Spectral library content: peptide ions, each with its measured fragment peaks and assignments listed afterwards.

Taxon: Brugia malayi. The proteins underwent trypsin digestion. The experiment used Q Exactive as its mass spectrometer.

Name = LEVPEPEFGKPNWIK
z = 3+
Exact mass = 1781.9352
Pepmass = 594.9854
| n | M/Z | RA | Annotation |
| ----- | ----- | ----- | ----- |
| 1 | 102.055 | 16 | Imm-E |
| 2 | 110.071 | 13 |  |
| 3 | 120.080 | 9 | Imm-F |
| 4 | 129.102 | 24 | y1-18 |
| 5 | 129.106 | 2 |  |
| 6 | 130.064 | 7 |  |
| 7 | 130.085 | 7 | y1-17 |
| 8 | 136.075 | 4 |  |
| 9 | 147.112 | 10 | y1 |
| 10 | 159.091 | 10 | Imm-W |
| 11 | 167.081 | 3 |  |
| 12 | 169.133 | 4 | int(VP-28) |
| 13 | 170.117 | 2 |  |
| 14 | 175.118 | 4 |  |
| 15 | 181.071 | 2 |  |
| 16 | 186.122 | 8 | int(GK) |
| 17 | 197.128 | 8 | int(VP) |
| 18 | 199.107 | 45 | int(PE-28) |
| 19 | 201.122 | 4 |  |
| 20 | 209.066 | 4 |  |
| 21 | 209.090 | 3 | int(PE-18) |
| 22 | 212.102 | 15 | int(PN) |
| 23 | 215.138 | 73 | a2 |
| 24 | 227.101 | 46 | int(PE) |
| 25 | 243.132 | 100 | b2 |
| 26 | 249.122 | 2 |  |
| 27 | 260.195 | 6 | y2 |
| 28 | 272.172 | 2 |  |
| 29 | 285.008 | 7 |  |
| 30 | 287.005 | 5 |  |
| 31 | 299.060 | 4 |  |
| 32 | 326.168 | 3 | int(EVP) |
| 33 | 338.132 | 3 |  |
| 34 | 342.200 | 7 | b3 |
| 35 | 355.068 | 10 |  |
| 36 | 356.068 | 10 |  |
| 37 | 357.064 | 9 |  |
| 38 | 374.168 | 6 | int(PEF) |
| 39 | 398.180 | 16 | int(PNW) |
| 40 | 446.274 | 5 | y3 |
| 41 | 453.194 | 2 | int(PEPE) |
| 42 | 481.250 | 9 | y12^3 |
| 43 | 495.279 | 4 | y8^2 |
| 44 | 511.262 | 4 | int(PNWI) |
| 45 | 514.274 | 7 | y13^3 |
| 46 | 550.796 | 2 | y9-18^2 |
| 47 | 559.283 | 4 | int(PEFGK) |
| 48 | 560.316 | 2 | y4 |
| 49 | 608.326 | 43 | y10^2 |
| 50 | 657.369 | 21 | y5 |
| 51 | 663.839 | 5 | y11-18^2 |
| 52 | 672.846 | 3 | y11^2 |
| 53 | 721.373 | 71 | y12^2 |
| 54 | 730.360 | 3 |  |
| 55 | 770.907 | 33 | y13^2 |
| 56 | 826.419 | 3 | y14-18^2 |
| 57 | 835.430 | 4 | y14^2 |
| 58 | 842.480 | 7 | y7 |
| 59 | 891.377 | 3 |  |
| 60 | 989.551 | 9 | y8 |
| 61 | 1069.534 | 4 |  |
| 62 | 1118.592 | 4 | y9 |
| 63 | 1215.646 | 17 | y10 |
| 64 | 1296.627 | 2 |  |
$$$$
Probability correct: 0.99

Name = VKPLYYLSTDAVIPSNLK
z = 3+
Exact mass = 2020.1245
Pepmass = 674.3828
| n | M/Z | RA | Annotation |
| ----- | ----- | ----- | ----- |
| 1 | 110.071 | 5 |  |
| 2 | 120.081 | 7 |  |
| 3 | 129.102 | 67 | y1-18 |
| 4 | 130.086 | 4 | y1-17 |
| 5 | 136.076 | 30 | Imm-Y |
| 6 | 143.118 | 3 |  |
| 7 | 147.113 | 10 | y1 |
| 8 | 167.081 | 3 | int(PS-18) |
| 9 | 171.077 | 6 |  |
| 10 | 183.149 | 19 |  |
| 11 | 185.092 | 5 | int(PS) |
| 12 | 185.165 | 6 | int(VI-28) |
| 13 | 200.139 | 4 |  |
| 14 | 202.082 | 3 | int(SN) |
| 15 | 211.144 | 23 | b2-17 |
| 16 | 213.160 | 4 | int(VI) |
| 17 | 217.082 | 3 | int(TD) |
| 18 | 228.170 | 13 | b2 |
| 19 | 249.159 | 4 |  |
| 20 | 260.196 | 4 | y2 |
| 21 | 279.665 | 8 | y5^2 |
| 22 | 281.124 | 10 | int(PSN-18) |
| 23 | 286.104 | 3 | int(STD-18) |
| 24 | 286.139 | 3 | int(DAV) |
| 25 | 288.119 | 4 | int(TDA) |
| 26 | 299.135 | 22 | int(PSN) |
| 27 | 304.114 | 3 | int(STD) |
| 28 | 327.133 | 4 | int(YY) |
| 29 | 336.207 | 6 | y6^2 |
| 30 | 357.211 | 3 | y3-17 |
| 31 | 367.234 | 5 |  |
| 32 | 374.207 | 21 | b6-17^2 |
| 33 | 374.239 | 5 | y3 |
| 34 | 375.151 | 4 | int(STDA) |
| 35 | 384.223 | 10 |  |
| 36 | 395.193 | 4 |  |
| 37 | 412.219 | 11 | int(IPSN) |
| 38 | 461.270 | 10 | y4 |
| 39 | 502.301 | 4 | int(KPLY) |
| 40 | 509.275 | 8 |  |
| 41 | 537.270 | 11 | int(PLYY) |
| 42 | 540.313 | 3 | y5-18 |
| 43 | 558.324 | 100 | y5 |
| 44 | 590.815 | 4 | b10^2 |
| 45 | 622.356 | 3 |  |
| 46 | 626.331 | 6 | b11^2 |
| 47 | 650.358 | 7 | int(PLYYL) |
| 48 | 661.868 | 3 |  |
| 49 | 662.372 | 3 |  |
| 50 | 665.365 | 4 |  |
| 51 | 671.408 | 40 | y6 |
| 52 | 693.358 | 4 |  |
| 53 | 737.380 | 4 | int(PLYYLS) |
| 54 | 764.433 | 6 | b6 |
| 55 | 770.475 | 12 | y7 |
| 56 | 841.516 | 8 | y8 |
| 57 | 877.514 | 4 | b7 |
| 58 | 953.455 | 5 |  |
| 59 | 956.536 | 5 | y9 |
| 60 | 1123.565 | 4 |  |
| 61 | 1144.609 | 3 | y11 |
| 62 | 1180.620 | 4 | b10 |
| 63 | 1251.658 | 11 | b11 |
| 64 | 1350.730 | 10 | b12 |
$$$$
Probability correct: 0.99

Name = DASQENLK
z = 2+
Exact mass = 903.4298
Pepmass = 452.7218
| n | M/Z | RA | Annotation |
| ----- | ----- | ----- | ----- |
| 1 | 101.071 | 4 | Imm-Q |
| 2 | 102.055 | 3 | Imm-E |
| 3 | 105.066 | 11 |  |
| 4 | 113.071 | 2 |  |
| 5 | 114.055 | 6 |  |
| 6 | 124.039 | 2 |  |
| 7 | 129.102 | 13 | y1-18 |
| 8 | 130.085 | 11 | y1-17 |
| 9 | 141.065 | 16 |  |
| 10 | 142.049 | 3 |  |
| 11 | 147.112 | 19 | y1 |
| 12 | 159.075 | 100 | a2 |
| 13 | 169.060 | 3 | b2-18 |
| 14 | 181.059 | 6 |  |
| 15 | 183.112 | 2 |  |
| 16 | 187.070 | 33 | b2 |
| 17 | 198.086 | 2 | int(SQ-18) |
| 18 | 199.070 | 2 |  |
| 19 | 200.138 | 5 |  |
| 20 | 210.086 | 3 |  |
| 21 | 216.097 | 19 | int(SQ) |
| 22 | 221.054 | 2 |  |
| 23 | 226.081 | 5 | int(EN-18) |
| 24 | 228.096 | 2 |  |
| 25 | 239.065 | 2 |  |
| 26 | 240.096 | 2 | int(QE-18) |
| 27 | 241.080 | 4 |  |
| 28 | 244.091 | 6 | int(EN) |
| 29 | 256.091 | 2 | b3-18 |
| 30 | 258.106 | 3 | int(QE) |
| 31 | 260.195 | 10 | y2 |
| 32 | 274.102 | 3 | b3 |
| 33 | 310.101 | 3 |  |
| 34 | 327.656 | 5 |  |
| 35 | 328.112 | 2 |  |
| 36 | 342.169 | 3 |  |
| 37 | 345.138 | 5 | int(SQE) |
| 38 | 350.682 | 2 | y6-18^2 |
| 39 | 351.174 | 5 | y6-17^2 |
| 40 | 355.122 | 9 |  |
| 41 | 357.210 | 3 | y3-17 |
| 42 | 359.688 | 11 | y6^2 |
| 43 | 372.148 | 2 | int(QEN) |
| 44 | 374.237 | 10 | y3 |
| 45 | 386.199 | 2 | y7-18^2 |
| 46 | 395.207 | 2 | y7^2 |
| 47 | 414.158 | 2 |  |
| 48 | 424.142 | 2 |  |
| 49 | 434.709 | 2 |  |
| 50 | 435.201 | 2 |  |
| 51 | 439.228 | 2 |  |
| 52 | 443.714 | 5 | prec-18^2 |
| 53 | 459.181 | 4 | int(SQEN) |
| 54 | 468.242 | 2 |  |
| 55 | 485.269 | 4 | y4-18 |
| 56 | 503.279 | 17 | y4 |
| 57 | 572.264 | 3 |  |
| 58 | 596.302 | 2 |  |
| 59 | 613.326 | 3 | y5-18 |
| 60 | 614.309 | 10 | y5-17 |
| 61 | 631.336 | 10 | y5 |
| 62 | 700.356 | 2 | y6-18 |
| 63 | 701.342 | 3 | y6-17 |
| 64 | 718.368 | 44 | y6 |
$$$$
Probability correct: 0.99